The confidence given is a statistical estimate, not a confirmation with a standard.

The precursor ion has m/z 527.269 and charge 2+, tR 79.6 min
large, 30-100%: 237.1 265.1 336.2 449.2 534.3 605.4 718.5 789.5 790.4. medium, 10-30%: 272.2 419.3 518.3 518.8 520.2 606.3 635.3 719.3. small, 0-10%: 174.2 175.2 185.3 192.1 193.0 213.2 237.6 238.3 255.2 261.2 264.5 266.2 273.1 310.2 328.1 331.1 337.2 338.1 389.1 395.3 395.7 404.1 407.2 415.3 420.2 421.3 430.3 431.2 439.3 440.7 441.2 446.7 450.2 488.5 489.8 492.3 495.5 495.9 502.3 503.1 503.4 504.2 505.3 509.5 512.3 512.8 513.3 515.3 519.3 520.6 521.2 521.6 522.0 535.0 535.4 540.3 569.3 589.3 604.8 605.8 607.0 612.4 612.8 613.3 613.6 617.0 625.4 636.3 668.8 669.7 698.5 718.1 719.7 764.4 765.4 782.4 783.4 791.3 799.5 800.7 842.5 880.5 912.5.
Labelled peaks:
| m/z | ion |
|---|---|
| 175.2 | y1 +R |
| 272.2 | y2 +P |
| 419.3 | y3 +F |
| 534.3 | y4 +D |
| 605.4 | y5 +A |
| 718.5 | y6 +L |
| 789.5 | y7 +A |
| 395.3 | y7++ |
| 265.1 | b2 +TY |
| 336.2 | b3 +A |
| 449.2 | b4 +L |
| 520.2 | b5 +A |
| 635.3 | b6 +D |
| 782.4 | b7 +F |
| 255.2 | y2-NH3 |
| 431.2 | b4-H2O |
| 502.3 | b5-H2O |
| 764.4 | b7-H2O |
| 237.1 | a2 |
| 421.3 | a4 |
| 492.3 | a5 |
| 518.3 | parent-H2O++ |
| 420.2 | y3 iso1 |
| 450.2 | b4 iso1 |
| 503.1 | b5-H2O iso1 |
| 636.3 | b6 iso1 |
| 719.3 | y6 iso1 |
| 765.4 | b7-H2O iso1 |
| 783.4 | b7 iso1 |
| 790.4 | y7 iso1 |
Proposed peptides:
#1 TYALADFPR [0.99]
Modifications: none; Observed mass: 1052.523 Da; Residues the ladder does not order: T1-Y2

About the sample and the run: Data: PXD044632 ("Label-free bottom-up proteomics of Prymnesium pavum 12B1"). Sample organism: Prymnesium parvum. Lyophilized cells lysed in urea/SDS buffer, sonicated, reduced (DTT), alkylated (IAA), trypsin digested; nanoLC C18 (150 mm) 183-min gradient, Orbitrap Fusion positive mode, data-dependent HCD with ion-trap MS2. Experimental condition: strain: 12B1; material: lyophilized cell pellet; extract: tryptic peptides (urea/SDS lysate). The proteins were cleaved with trypsin. Setup: Orbitrap Fusion, CID. Expect fragment mass errors of up to 0.5 m/z.